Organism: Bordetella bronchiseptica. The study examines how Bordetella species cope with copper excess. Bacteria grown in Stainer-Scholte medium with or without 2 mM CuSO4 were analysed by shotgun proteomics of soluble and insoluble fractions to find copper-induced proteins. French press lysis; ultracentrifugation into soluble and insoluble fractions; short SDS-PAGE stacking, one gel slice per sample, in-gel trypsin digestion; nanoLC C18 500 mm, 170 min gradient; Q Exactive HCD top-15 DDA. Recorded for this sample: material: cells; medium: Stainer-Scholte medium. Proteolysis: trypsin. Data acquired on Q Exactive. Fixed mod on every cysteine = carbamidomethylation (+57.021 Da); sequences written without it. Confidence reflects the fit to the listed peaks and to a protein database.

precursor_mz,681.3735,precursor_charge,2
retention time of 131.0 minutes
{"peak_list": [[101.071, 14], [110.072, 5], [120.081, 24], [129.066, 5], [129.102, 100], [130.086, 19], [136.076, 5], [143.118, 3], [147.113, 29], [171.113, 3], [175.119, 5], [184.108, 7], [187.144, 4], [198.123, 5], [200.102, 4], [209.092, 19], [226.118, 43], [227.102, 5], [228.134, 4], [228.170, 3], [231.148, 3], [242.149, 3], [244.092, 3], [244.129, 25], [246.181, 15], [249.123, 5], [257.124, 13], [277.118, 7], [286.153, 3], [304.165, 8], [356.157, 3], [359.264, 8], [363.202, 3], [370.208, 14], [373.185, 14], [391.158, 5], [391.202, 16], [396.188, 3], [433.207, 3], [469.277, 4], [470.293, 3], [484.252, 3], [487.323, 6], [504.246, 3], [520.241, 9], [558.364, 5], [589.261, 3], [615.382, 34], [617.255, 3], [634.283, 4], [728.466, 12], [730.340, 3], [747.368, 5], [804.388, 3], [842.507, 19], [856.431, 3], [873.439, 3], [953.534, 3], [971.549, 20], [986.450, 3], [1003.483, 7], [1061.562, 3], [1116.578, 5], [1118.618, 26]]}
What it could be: {"DKFENIGAQLVK": "99%"}
Modifications: none; Elemental formula: C61H100N16O19; Calculated mass: 1360.7351 Da; Mass error: -1.9 ppm; Intensity explained: 85%; Bonds covered: 10 of 11; Taxon: Bordetella bronchiseptica; Precursor neutral mass: 1360.732 Da; Order not fixed by the main ion series: D1-K2
Peak labels: 129.102 (y1-H2O); 226.118 (b2-H2O); 615.382 (y6); 147.113 (y1); 1118.618 (y10); 244.129 (b2); 120.081 (immonium F); 971.549 (y9); 842.507 (y8); 130.086 (y1-NH3); 391.202 (b3); 246.181 (y2); 101.071 (immonium Q); 373.185 (b3-H2O); 370.208 (int(IGAQ)); 257.124 (int(GAQ)); 728.466 (y7); 520.241 (b4); 359.264 (y3); 1003.483 (b9); 277.118 (int(FE)); 487.323 (y4); 129.066 (int(GA)); 558.364 (y5); 249.123 (int(FE-CO)); 747.368 (b6); 227.102 (b2-NH3); 391.158 (int(FEN)); 200.102 (int(AQ)); 634.283 (b5); 228.134 (int(NI)); 363.202 (a3); 953.534 (y9-H2O); 804.388 (b7); 143.118 (int(IG-CO)); 242.149 (int(QL)); 617.255 (b5-NH3); 470.293 (y4-NH3); 730.340 (b6-NH3); 504.246 (int(FENI)); 228.170 (y2-H2O); 171.113 (int(IG)); 986.450 (b9-NH3); 244.092 (int(EN))